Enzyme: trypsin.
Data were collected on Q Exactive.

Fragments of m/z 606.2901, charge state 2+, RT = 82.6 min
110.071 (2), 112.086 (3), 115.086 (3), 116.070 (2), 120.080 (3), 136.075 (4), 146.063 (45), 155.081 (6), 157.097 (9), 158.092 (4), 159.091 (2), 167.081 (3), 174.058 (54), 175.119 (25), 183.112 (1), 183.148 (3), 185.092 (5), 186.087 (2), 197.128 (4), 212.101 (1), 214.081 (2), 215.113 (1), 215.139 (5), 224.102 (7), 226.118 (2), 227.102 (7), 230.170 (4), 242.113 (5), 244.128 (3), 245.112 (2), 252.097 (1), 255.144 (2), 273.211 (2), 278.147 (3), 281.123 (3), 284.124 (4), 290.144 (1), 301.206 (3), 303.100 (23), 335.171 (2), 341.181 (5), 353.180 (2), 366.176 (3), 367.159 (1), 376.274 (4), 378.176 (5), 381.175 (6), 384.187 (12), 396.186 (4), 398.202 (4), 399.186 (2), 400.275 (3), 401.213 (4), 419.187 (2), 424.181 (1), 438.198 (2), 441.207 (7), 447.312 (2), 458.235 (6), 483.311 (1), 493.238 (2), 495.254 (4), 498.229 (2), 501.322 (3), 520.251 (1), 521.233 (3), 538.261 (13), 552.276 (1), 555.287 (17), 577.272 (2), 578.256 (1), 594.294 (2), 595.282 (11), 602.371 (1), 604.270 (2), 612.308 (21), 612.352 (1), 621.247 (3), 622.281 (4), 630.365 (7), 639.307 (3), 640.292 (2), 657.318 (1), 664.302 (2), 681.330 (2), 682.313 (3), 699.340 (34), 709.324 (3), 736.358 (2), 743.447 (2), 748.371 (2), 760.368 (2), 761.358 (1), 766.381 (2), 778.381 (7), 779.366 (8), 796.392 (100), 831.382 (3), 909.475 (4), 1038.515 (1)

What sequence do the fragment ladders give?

Precursor: m/z 606.2901; charge: 2+; neutral mass: 1210.566 Da.

The y series goes from the C-terminus, and its starting value is water plus a proton (19.018):
y1 175.119: +156.101 = R
y3 401.213: +226.094 = a mass that would fit E + P
y4 458.235: +57.022 = G
y5 555.287: +97.052 = P
y6 612.308: +57.021 = G
y7 699.340: +87.032 = S
y8 796.392: +97.052 = P
y9 909.475: +113.083 = L/I
y10 1038.515: +129.040 = E
Final y -> MH+: 173.06 = M with the terminal +42.01

b ladder (N-terminus first), start = proton (1.007):
b1 174.058: +173.051 = M with the terminal +42.01
b2 303.100: +129.042 = E

Sequence with mass gaps: (ac)-MELPSGPG<226.094>R. Read L as L or I.

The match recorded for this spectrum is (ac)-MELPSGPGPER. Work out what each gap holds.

- PE: calculated 226.095, observed 226.094
The peptide's calculated mass is 1210.565 Da.

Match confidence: high, 99%
Interpreted peaks:
mz,ion
112.086,imm R-NH3
146.063,a1
155.081,internal GP
157.097,internal PS-CO
158.092,y1-NH3
167.081,internal PS-H2O
174.058,b1
175.119,y1
185.092,internal PS
212.101,internal GPG
224.102,internal PSG-H2O
227.102,internal PE
242.113,internal PSG
278.147,y5++
284.124,internal GPE
303.100,b2
381.175,internal PGPE
384.187,y3-NH3
396.186,internal PSGPG
401.213,y3
441.207,y4-NH3
458.235,y4
493.238,internal PSGPGP
538.261,y5-NH3
555.287,y5
594.294,y6-H2O
595.282,y6-NH3
612.308,y6
681.330,y7-H2O
682.313,y7-NH3
699.340,y7
778.381,y8-H2O
779.366,y8-NH3
796.392,y8
909.475,y9
1038.515,y10